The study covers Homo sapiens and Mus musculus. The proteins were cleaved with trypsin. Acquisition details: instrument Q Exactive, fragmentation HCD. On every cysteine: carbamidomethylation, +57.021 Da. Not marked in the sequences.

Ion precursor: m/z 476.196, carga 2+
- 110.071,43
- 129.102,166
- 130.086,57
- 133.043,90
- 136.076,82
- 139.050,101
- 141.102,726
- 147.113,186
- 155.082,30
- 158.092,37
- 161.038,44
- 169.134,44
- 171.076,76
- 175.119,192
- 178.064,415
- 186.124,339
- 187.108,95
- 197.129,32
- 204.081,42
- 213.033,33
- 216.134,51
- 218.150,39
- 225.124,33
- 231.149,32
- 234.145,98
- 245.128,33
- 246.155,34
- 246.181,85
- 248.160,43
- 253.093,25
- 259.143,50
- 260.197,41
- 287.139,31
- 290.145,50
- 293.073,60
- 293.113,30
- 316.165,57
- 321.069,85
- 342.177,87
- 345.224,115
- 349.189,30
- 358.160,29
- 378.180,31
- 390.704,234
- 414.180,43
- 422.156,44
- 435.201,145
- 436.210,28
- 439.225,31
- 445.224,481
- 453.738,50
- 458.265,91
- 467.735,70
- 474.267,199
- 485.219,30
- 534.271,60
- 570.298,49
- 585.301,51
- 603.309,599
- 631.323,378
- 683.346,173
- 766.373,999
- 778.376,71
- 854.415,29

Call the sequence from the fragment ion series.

From precursor m/z 476.196 and charge 2+, the neutral mass comes to 950.377 Da.

The y series is read from the C-terminus and starts from water plus a proton (19.018):
y1 147.113: +128.095 = K
y2 218.150: +71.037 = A
y3 378.180: +160.030 = C(+57.02)
y4 435.201: +57.021 = G
y5 534.271: +99.070 = V
y6 631.323: +97.052 = P
The whole peptide (MH+) lies 320.06 above the last y ion, matching a mass that would fit C(+57.02) + C(+57.02)

These singly charged ions give only part of the sequence: (320.06 Da)PVGCAK.

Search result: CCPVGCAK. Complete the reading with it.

320.06 Da is C[Carbamidomethyl]C[Carbamidomethyl], whose residues add up to 320.061.
Total: 950.377 Da calculated, 950.377 Da from the precursor.

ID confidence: 99%
Fragment matches: y1-H2O+ at 129.102 | y1-NH3+ at 130.086 | a1+ at 133.043 | y1+ at 147.113 | y2+ at 218.150 | a2+ at 293.073 | y6++ at 316.165 | b2+ at 321.069 | y3+ at 378.180 | y4+ at 435.201 | y5+ at 534.271 | y6+ at 631.323